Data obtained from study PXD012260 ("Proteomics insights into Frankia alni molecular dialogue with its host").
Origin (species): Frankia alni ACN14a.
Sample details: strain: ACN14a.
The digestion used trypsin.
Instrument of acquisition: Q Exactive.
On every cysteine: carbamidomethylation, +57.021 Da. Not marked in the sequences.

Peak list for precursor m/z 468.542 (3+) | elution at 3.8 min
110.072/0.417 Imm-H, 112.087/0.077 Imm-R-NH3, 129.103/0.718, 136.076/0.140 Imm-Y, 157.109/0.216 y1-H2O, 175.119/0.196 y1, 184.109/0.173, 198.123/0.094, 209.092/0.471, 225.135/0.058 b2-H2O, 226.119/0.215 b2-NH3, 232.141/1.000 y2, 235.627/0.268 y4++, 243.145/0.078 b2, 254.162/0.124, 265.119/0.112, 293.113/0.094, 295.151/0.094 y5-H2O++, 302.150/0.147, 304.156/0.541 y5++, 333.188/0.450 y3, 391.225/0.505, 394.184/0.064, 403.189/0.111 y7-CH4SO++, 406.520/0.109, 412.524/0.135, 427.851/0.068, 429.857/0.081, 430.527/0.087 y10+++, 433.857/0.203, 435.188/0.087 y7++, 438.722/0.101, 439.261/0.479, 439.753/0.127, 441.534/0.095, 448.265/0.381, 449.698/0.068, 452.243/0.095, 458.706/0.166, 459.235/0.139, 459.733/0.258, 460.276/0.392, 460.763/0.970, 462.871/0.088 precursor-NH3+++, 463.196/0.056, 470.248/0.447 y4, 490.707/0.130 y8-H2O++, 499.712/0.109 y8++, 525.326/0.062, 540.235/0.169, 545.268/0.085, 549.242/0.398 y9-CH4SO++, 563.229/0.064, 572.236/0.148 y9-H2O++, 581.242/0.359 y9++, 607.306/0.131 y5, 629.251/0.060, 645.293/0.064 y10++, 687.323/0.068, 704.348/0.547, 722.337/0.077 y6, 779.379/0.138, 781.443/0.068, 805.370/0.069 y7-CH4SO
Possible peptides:
  NKYEM[Oxidation]DHHTGR - 99%
PTMs: oxidation on M5 | Formula: C57H86N20O20S | Explained intensity: 44% | Backbone bonds with an ion: 10 of 10 | Observed mass: 1402.604 Da | Order taken from the database: none